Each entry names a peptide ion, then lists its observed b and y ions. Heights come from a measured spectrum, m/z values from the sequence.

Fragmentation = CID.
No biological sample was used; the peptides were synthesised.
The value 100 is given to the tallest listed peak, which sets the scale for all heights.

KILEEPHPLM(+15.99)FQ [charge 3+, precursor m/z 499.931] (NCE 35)
147.08[8%] "y1"
178.14[1%] "b3 2+"
242.19[7%] "b2"
294.14[9%] "y2"
307.18[1%] "b5 2+"
355.27[5%] "b3"
424.24[4%] "b7 2+"
441.18[5%] "y3"
443.22[16%] "y7 2+"
484.31[25%] "b4"
507.74[1%] "y8 2+"
529.31[6%] "b9 2+"
554.26[3%] "y4"
572.26[4%] "y9 2+"
602.82[50%] "b10 2+"
613.36[5%] "b5"
628.80[11%] "y10 2+"
651.32[2%] "y5"
676.36[100%] "b11 2+"
685.34[9%] "y11 2+"
710.41[1%] "b6"
788.38[1%] "y6"
847.47[1%] "b7"
885.43[2%] "y7"
1014.47[1%] "y8"
1057.60[1%] "b9"
1143.51[1%] "y9"

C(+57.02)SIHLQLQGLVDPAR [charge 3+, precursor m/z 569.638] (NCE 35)
172.11[1%] "y3 2+"
175.12[4%] "y1"
246.16[1%] "y2"
248.07[1%] "b2"
279.16[2%] "y5 2+"
306.15[1%] "b5 2+"
335.70[3%] "y6 2+"
343.21[23%] "y3"
361.15[2%] "b3"
364.21[4%] "y7 2+"
370.18[4%] "b6 2+"
426.72[17%] "b7 2+"
428.24[13%] "y8 2+"
458.24[51%] "y4"
484.78[17%] "y9 2+"
490.75[55%] "b8 2+"
498.21[4%] "b4"
519.26[66%] "b9 2+"
548.81[7%] "y10 2+"
557.30[100%] "y5"
575.81[21%] "b10 2+"
605.35[5%] "y11 2+"
611.30[6%] "b5"
625.34[60%] "b11 2+"
670.39[10%] "y6"
673.88[3%] "y12 2+"
682.85[23%] "b12 2+"
727.41[45%] "y7"
730.42[6%] "y13 2+"
731.38[8%] "b13 2+"
739.36[16%] "b6"
766.90[3%] "b14 2+"
852.44[11%] "b7"
855.47[5%] "y8"
968.55[2%] "y9"
980.50[2%] "b8"
1037.52[6%] "b9"
1096.61[1%] "y10"
1150.60[2%] "b10"
1209.69[1%] "y11"

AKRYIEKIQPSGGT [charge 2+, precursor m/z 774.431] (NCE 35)
234.11[1%] "y3"
321.14[1%] "y4"
356.24[8%] "b3"
394.22[1%] "y8 2+"
418.19[35%] "y5"
445.27[1%] "b7 2+"
501.81[1%] "b8 2+"
515.28[1%] "y10 2+"
519.30[2%] "b4"
546.25[7%] "y6"
565.84[7%] "b9 2+"
596.81[1%] "y11 2+"
614.36[5%] "b10 2+"
632.39[7%] "b5"
657.88[11%] "b11 2+"
659.34[3%] "y7"
674.86[7%] "y12 2+"
686.39[9%] "b12 2+"
714.90[11%] "b13 2+"
738.91[2%] "y13 2+"
761.43[11%] "b6"
787.43[7%] "y8"
889.53[17%] "b7"
916.47[4%] "y9"
1002.61[37%] "b8"
1029.56[1%] "y10"
1130.67[100%] "b9"
1192.62[4%] "y11"
1227.72[1%] "b10"
1314.75[1%] "b11"
1348.72[1%] "y12"
1371.77[1%] "b12"
1428.80[1%] "b13"

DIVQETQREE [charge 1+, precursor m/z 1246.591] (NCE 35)
433.20[1%] "y3"
456.25[1%] "b4"
561.26[2%] "y4"
585.29[2%] "b5"
662.31[12%] "y5"
686.34[1%] "b6"
791.35[2%] "y6"
814.39[1%] "b7"
919.41[2%] "y7"
970.50[13%] "b8"
1018.48[4%] "y8"
1099.54[19%] "b9"
1131.56[100%] "y9"